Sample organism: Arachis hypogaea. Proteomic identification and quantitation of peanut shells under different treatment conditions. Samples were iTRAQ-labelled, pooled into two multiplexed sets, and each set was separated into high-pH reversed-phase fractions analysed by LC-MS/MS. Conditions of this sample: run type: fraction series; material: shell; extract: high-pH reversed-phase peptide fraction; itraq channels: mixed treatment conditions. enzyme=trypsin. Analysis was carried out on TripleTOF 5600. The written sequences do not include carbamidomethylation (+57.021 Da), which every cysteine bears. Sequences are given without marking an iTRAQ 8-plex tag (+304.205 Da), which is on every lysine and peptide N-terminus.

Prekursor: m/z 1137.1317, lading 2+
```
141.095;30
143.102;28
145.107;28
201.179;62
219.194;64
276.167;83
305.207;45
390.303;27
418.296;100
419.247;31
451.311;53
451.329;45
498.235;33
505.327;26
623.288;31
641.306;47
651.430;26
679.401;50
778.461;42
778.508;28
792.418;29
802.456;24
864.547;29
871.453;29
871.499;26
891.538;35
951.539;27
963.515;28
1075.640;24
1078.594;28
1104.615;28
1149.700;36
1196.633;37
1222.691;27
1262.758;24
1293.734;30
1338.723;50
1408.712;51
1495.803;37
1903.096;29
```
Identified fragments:
276.167  y2
390.303  a1
418.296  b1
679.401  b3
778.461  b4
871.453  y8
1196.633  y11
1495.803  y14
Leading candidate: IFNVLGEPIDNLGPVDTR
Assignment confidence: very likely, 90%
Chemical formula: C95[13C]7H165N26[15N]O31 | Calculated monoisotopic mass: 2272.2370 Da | Explained intensity: 27% | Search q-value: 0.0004 | Order not shown by the fragments: F2-N3, L5-E7, P8-D10, N11-D16, T17-R18